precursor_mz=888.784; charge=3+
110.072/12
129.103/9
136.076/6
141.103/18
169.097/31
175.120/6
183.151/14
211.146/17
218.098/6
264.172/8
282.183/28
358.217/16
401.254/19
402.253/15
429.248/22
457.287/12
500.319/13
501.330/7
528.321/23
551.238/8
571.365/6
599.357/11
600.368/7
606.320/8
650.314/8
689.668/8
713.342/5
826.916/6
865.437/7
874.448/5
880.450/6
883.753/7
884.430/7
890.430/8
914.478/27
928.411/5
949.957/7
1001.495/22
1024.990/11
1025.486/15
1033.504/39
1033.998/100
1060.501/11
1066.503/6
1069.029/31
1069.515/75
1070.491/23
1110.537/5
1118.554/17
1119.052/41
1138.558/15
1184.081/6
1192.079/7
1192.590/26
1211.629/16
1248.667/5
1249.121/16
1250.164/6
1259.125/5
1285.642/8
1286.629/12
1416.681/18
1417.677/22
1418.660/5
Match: APLFVAPAMNHVMFHSPATQDNLR
Reliability: very high, 99%
Chemical formula: C119H182N34O32S2 | Intensity explained: 53% | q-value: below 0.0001
Assignments: 110.072 -> imm H; 141.103 -> a2; 169.097 -> b2; 175.120 -> y1; 264.172 -> b3-H2O; 282.183 -> b3; 358.217 -> int. PLF; 401.254 -> a4; 402.253 -> y3; 429.248 -> b4; 457.287 -> int. PLFV; 528.321 -> b5; 571.365 -> a6; 599.357 -> b6; 650.314 -> int. PAMNHV; 826.916 -> y14(2+); 914.478 -> y8; 1001.495 -> y9; 1024.990 -> y18-NH3(2+); 1025.486 -> y18-NH3(2+) iso1; 1033.504 -> y18(2+); 1060.501 -> y19-NH3(2+); 1069.029 -> y19(2+); 1118.554 -> y20(2+); 1119.052 -> y20(2+) iso1; 1138.558 -> y10; 1192.079 -> y21(2+); 1248.667 -> b12; 1285.642 -> y11; 1416.681 -> y12; 1417.677 -> y12 iso1

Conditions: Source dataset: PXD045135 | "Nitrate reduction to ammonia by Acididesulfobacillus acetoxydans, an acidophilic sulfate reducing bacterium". Origin (species): Acididesulfobacillus acetoxydans. Sample details: strain: DSM 29876; material: cells; medium: anoxic basal medium with glycerol and yeast extract; time: mid-exponential phase; treatment: nitrate as electron acceptor (20 mM nitrate). Proteins were digested with trypsin. Spectra were acquired by HCD fragmentation; the instrument was Orbitrap Exploris 480.